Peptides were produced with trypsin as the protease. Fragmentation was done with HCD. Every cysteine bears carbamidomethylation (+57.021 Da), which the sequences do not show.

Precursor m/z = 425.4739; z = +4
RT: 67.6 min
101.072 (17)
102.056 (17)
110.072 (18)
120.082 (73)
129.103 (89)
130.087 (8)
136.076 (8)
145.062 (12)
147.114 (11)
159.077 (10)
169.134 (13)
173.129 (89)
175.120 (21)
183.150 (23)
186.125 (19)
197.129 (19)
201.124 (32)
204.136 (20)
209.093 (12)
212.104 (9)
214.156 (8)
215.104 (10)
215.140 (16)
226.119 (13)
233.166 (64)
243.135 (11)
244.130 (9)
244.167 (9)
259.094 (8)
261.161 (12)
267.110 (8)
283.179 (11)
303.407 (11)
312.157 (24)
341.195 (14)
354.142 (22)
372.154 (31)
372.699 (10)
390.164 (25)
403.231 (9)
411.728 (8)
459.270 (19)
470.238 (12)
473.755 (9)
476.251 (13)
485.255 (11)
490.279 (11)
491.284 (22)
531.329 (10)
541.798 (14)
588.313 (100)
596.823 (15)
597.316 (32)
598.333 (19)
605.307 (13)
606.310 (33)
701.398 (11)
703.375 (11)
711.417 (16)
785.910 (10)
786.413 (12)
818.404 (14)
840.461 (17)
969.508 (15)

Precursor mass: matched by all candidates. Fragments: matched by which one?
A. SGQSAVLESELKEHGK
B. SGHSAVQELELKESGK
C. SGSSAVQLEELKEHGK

C
Per candidate, the matched b and y ions number 9 for A, 4 for B and 12 for C.

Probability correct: 0.99
Fragment ions:
101.07  immonium Q
102.06  immonium E
110.07  immonium H
129.10  y1-H2O
130.09  y1-NH3
145.06  b2
147.11  y1
186.13  y2-H2O
204.14  y2
341.20  y3
372.15  b5-H2O
390.16  b5
411.73  y7-H2O^2+
470.24  y4
476.25  y8-H2O^2+
485.26  y8^2+
541.80  y9^2+
596.82  y10-H2O^2+
597.32  y10-NH3^2+
598.33  y5
711.42  y6
840.46  y7
969.51  y8